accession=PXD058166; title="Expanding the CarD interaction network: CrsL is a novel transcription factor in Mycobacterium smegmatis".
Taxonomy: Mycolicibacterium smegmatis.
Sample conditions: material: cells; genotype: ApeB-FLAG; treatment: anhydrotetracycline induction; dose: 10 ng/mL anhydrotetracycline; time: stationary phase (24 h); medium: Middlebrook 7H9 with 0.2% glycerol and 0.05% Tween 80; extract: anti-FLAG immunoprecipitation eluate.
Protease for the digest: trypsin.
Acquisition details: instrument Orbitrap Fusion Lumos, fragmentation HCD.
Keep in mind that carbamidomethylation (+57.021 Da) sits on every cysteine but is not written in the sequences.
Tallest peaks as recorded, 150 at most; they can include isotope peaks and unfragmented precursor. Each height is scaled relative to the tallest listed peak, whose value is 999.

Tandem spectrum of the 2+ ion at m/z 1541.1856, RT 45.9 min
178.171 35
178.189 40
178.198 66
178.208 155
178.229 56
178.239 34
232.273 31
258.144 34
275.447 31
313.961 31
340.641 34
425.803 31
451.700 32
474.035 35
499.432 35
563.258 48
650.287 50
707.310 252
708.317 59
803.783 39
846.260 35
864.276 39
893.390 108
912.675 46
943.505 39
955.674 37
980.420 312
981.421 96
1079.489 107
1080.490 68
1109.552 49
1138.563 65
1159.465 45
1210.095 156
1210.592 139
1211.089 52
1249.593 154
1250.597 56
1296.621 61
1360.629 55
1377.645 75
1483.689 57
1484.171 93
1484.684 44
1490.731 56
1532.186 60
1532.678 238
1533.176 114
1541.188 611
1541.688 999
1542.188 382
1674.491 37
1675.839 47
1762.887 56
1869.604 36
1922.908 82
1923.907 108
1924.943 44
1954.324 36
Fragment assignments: 563.26: y5, 650.29: y6 +S, 707.31: y7 +G, 893.39: y8 +W, 980.42: y9 +S, 1079.49: y10 +V, 1249.59: y12 +GI, 1377.65: y13 +Q, 1490.73: y14 +L, 1675.84: y16 +GK, 1762.89: y17 +S, 1922.91: y18 +C, 1109.55: y21^2 +PVV, 1210.10: y24^2 +SGG, 1483.69: y29^2, 864.28: b9, 1159.47: b12 +PVV, 258.14: y2-NH3, 1360.63: y13-NH3, 846.26: b9-H2O, 1532.19: parent-H2O^2, 1532.68: parent-NH3^2, 1541.19: parent^2, 708.32: y7+i, 981.42: y9+i, 1080.49: y10+i, 1210.59: y24^2+i, 1211.09: y24^2+2i, 1250.60: y12+i, 1533.18: parent-NH3^2+i, 1541.69: parent^2+i, 1542.19: parent^2+2i, 1923.91: y18+i
Best match: DSCQGDSGGPVVCSGKLQGIVSWGSGCAQK [0.90]
Modified residues: only the fixed ones | Monoisotopic mass: 3080.3750 Da | Precursor mass error: -6.0 ppm | Cleavages seen: 15 of 29 | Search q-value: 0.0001 | Protein's organism: Bos taurus